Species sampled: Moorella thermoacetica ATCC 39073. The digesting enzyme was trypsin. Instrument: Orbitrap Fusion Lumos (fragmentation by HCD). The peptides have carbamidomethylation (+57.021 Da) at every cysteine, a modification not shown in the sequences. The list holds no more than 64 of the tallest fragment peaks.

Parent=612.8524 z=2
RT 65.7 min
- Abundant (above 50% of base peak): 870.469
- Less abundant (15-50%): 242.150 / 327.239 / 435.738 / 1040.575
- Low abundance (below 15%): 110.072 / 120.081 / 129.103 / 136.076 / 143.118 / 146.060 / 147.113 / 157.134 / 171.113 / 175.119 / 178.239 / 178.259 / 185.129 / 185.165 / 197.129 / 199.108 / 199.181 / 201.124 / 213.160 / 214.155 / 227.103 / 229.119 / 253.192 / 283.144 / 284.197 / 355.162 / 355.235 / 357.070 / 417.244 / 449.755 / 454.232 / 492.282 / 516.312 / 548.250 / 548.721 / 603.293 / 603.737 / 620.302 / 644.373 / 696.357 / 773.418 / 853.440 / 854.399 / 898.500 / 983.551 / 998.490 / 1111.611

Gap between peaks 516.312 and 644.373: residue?
The separation is 128.061, consistent with glutamine (Q) at residue mass 128.059.

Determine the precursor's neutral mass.
A neutral mass of 1223.690 Da follows from (m/z − 1.00728) × 2.

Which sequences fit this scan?
LAGLPEQVLER (prob. 0.99)

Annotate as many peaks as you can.
internal-GL-CO = 143.118, a_2 = 157.134, internal-GL = 171.113, y_1 = 175.119, b_2 = 185.129, internal-VL-CO = 185.165, internal-PE-CO = 199.108, internal-VL = 213.160, a_3 = 214.155, internal-PE = 227.103, b_3 = 242.150, a_4 = 327.239, internal-PEQ = 355.162, b_4 = 355.235, y_3 = 417.244, y_7++ = 435.738, internal-PEQV = 454.232, y_8++ = 492.282, y_4 = 516.312, y_5 = 644.373, internal-PEQVLE = 696.357, y_6 = 773.418, y_7-NH3 = 853.440, y_7 = 870.469, y_8 = 983.551, y_9 = 1040.575, y_10 = 1111.611

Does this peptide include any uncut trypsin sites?
None present.

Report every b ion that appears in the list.
b2, b3 and b4.

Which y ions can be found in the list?
y1, y3, y4, y5, y6, y7, y8, y9 and y10.

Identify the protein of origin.
DNA mismatch repair protein MutS (mutS, Q2RJG2), residues 781 to 791 (other genes whose proteins hold it: 1).